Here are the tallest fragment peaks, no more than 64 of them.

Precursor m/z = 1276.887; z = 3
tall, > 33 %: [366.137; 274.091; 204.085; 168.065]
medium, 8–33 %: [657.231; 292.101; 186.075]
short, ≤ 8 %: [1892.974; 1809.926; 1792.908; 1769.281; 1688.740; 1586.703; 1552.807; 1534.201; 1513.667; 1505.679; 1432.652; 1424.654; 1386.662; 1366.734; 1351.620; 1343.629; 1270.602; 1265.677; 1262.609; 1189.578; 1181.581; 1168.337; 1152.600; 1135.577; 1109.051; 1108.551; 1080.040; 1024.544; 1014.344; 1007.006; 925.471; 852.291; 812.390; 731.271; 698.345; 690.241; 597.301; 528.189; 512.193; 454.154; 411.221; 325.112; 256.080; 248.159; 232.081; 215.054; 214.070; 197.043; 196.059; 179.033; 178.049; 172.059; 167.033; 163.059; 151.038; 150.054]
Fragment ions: HexNAc-2H2O (168.065) | HexNAc-H2O (186.075) | HexNAc (204.085) | y2 (248.159) | NeuAc-H2O (274.091) | NeuAc (292.101) | HexHexNAc (366.137) | y3 (411.221) | HexHexNAcFuc (512.193) | Hex2HexNAc (528.189) | y4 (597.301) | HexHexNAcNeuAc (657.231) | y5 (698.345) | y6 (812.390) | y7 (925.471) | Y1++ (1007.006) | y8 (1024.544) | Y1+Fuc++ (1080.040) | Y2++ (1108.551) | Y2++ isotope (1109.051) | y9-NH3 (1135.577) | y9 (1152.600) | Y2+Fuc++ (1181.581) | Y3++ (1189.578) | y10 (1265.677) | Y4++ (1270.602) | Y5++ (1351.620) | y11 (1366.734) | Y0 (1809.926)
Proposed peptide: LN(+2018.71)DTTLQVLNTWYTK (prob. 0.90)
Theoretical neutral mass: 3827.6393 Da
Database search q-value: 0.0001

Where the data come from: Tissue samples come in paired C and N pieces from nine donors (G2–G10), possibly cancer and adjacent normal tissue. Plasma and RB samples were processed in triplicate with additional pretreatment variants (SMSC, RPR). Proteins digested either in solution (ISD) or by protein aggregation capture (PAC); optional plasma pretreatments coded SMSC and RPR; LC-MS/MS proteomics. Peptides were generated by digestion with trypsin. Fragmentation: HCD.